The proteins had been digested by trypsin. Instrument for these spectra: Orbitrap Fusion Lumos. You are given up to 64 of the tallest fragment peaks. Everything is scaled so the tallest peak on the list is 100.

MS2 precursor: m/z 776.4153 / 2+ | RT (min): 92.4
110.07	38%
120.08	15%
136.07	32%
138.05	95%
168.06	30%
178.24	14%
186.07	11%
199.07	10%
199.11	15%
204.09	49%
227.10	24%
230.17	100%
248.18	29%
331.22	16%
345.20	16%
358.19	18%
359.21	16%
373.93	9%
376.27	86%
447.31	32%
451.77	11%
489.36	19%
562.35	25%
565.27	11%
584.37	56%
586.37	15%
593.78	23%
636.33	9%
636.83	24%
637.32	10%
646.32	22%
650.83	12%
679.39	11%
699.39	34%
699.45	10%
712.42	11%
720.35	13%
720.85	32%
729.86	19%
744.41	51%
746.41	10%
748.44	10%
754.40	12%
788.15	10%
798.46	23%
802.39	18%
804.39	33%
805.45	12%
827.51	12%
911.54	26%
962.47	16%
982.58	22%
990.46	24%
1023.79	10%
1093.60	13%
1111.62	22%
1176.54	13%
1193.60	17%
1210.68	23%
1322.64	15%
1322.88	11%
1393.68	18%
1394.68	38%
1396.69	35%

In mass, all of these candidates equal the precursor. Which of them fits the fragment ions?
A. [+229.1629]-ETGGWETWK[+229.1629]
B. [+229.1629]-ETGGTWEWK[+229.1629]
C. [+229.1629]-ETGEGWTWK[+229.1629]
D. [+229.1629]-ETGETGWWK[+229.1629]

[+229.1629]-ETGETGWWK[+229.1629], option D. b and y ions matched in the spectrum: 6 for A, 6 for B, 7 for C and 10 for D.

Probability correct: 99%
Fragment assignments:
cleaved tag	230.17
a1	331.22
b1	359.21
y1	376.27
y2	562.35
b4	646.32
y3	748.44
b6	804.39
y4	805.45
a7	962.47
b7	990.46
b8	1176.54
y8	1193.60